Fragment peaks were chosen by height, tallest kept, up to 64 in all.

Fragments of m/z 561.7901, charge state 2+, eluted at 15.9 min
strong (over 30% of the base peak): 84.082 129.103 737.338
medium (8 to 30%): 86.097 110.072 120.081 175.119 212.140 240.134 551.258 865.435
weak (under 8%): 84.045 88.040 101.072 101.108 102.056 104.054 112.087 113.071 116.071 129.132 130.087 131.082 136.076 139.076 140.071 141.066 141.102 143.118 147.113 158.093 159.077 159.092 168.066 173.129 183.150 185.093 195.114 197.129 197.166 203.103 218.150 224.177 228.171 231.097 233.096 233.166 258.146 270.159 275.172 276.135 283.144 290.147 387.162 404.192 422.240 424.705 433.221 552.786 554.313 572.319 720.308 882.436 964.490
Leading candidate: GTVKWFNDR (firm)
PTMs: none
Formula: C51H75N15O14
Calculated monoisotopic mass: 1121.5618 Da
Explained intensity: 47%
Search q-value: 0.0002
Protein: DNA-binding transcriptional repressor (cspE, A0A0K2GBE9)
Residues: 5-13
Organism: Nitrospira moscoviensis
Order not shown by the fragments: G1-T2
What each peak is: K-NH3 immonium = 84.082, y5 = 737.338, y1 = 175.119, y4 = 551.258, F immonium = 120.081, y6 = 865.435, b3-H2O = 240.134, b2 = 159.077, y6^2 = 433.221, a2 = 131.082, K immonium = 101.108, y3 = 404.192, R-NH3 immonium = 112.087, y5-NH3 = 720.308, b3 = 258.146, W immonium = 159.092, y1-NH3 = 158.093, b2-H2O = 141.066, y6-NH3^2 = 424.705, b5 = 572.319, y3-NH3 = 387.162, p-H2O^2 = 552.786, y4^2 = 276.135, y2 = 290.147, D immonium = 88.040, b5-H2O = 554.313

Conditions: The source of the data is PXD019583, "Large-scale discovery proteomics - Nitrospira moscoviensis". Organism(s): Nitrospira moscoviensis. Sample conditions: strain: M-1; genome: NZ_CP011801.1; material: cells; medium: NOB mineral salts medium with nitrite; setting: membrane bioreactor, steady state; extract: membrane protein fraction (DDM solubilised). Enzyme used for proteolysis: trypsin. Instrument of acquisition: Q Exactive.